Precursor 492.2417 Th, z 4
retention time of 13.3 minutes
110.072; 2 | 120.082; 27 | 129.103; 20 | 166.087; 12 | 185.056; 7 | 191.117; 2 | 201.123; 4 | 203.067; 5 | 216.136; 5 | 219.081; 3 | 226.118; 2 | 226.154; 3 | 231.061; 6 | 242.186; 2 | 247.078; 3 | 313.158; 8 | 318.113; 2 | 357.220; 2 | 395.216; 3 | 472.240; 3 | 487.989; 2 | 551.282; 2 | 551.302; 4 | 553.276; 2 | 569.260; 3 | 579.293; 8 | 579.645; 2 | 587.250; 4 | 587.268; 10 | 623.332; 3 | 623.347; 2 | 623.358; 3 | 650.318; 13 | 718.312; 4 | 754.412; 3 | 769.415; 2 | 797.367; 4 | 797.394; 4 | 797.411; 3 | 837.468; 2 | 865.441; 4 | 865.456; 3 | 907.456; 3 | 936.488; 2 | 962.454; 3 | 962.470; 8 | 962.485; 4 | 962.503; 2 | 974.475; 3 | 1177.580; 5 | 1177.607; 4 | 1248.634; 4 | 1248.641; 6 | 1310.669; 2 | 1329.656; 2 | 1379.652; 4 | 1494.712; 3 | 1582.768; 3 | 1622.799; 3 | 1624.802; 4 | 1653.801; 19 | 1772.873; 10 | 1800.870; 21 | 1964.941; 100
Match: DDLKDMASKPKESHAFF (prob. 99%)
Formula: C87H132N22O28S
Theoretical neutral mass: 1964.9302 Da
Explained intensity: 40%
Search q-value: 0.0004
From protein: Cochlin (COCH, O43405)
Observed mass: 1964.938 Da
Annotation: H immonium 110.072, F immonium 120.082, y1 166.087, a2 203.067, b2 231.061, y2 313.158, DMA internal 318.113, b4 472.240, p-17^4 487.989, b5-18 569.260, y15^3 579.293, b5 587.268, b6 718.312, y8 962.470, y10 1177.607, y11 1248.634, y12 1379.652, y13 1494.712, b14 1582.768, y14 1622.799, b15 1653.801, a16 1772.873, b16 1800.870

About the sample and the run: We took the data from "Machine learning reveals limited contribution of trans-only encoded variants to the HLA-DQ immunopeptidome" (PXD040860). The sample is from Homo sapiens. The sample: run type: fraction series; strain: IHW09090; material: HLA-homozygous B lymphoblastoid cells; medium: RPMI with 15% fetal bovine serum and sodium pyruvate; extract: HLA-DQ-bound peptides (SPVL3 antibody affinity eluate); fraction: RP-HPLC fraction 20. The spectra come from peptides that were not subjected to protease digestion. The spectra were recorded on TripleTOF 5600.